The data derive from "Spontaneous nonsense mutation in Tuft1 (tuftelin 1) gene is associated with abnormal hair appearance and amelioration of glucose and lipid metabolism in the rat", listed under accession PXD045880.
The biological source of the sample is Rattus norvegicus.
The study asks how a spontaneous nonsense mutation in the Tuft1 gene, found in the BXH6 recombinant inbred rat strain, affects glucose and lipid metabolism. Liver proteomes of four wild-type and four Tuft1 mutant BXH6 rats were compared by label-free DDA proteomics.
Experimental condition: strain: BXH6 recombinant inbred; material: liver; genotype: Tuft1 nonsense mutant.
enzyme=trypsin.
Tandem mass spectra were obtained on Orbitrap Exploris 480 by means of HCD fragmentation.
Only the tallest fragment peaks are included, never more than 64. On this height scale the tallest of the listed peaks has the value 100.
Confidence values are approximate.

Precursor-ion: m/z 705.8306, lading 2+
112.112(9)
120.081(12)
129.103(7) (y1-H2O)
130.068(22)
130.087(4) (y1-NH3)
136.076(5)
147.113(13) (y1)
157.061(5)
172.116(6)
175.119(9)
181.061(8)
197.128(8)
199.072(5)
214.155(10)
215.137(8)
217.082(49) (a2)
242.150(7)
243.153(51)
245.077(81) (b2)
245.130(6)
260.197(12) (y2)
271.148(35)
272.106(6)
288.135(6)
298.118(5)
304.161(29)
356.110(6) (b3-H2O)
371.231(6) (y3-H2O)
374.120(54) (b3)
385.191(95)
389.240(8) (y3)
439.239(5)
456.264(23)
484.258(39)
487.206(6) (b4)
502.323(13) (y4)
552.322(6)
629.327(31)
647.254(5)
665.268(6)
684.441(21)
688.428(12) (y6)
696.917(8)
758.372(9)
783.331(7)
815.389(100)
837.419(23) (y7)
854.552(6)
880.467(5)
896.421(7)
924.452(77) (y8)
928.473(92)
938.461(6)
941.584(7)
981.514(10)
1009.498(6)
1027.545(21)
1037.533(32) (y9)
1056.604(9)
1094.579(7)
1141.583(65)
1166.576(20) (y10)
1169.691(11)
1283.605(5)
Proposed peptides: {"DEELSC(+45.99)SVLELK": 0.99}
Mods: methylthio (MMTS) blocking on C6
Formula: C58H99N13O23S2
Monoisotopic mass: 1409.6418 Da
Intensity explained: 33%
Bond coverage: 9 of 11
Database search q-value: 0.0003
Measured neutral mass: 1409.647 Da
Residues the ladder does not order: D1-E2, S7-V8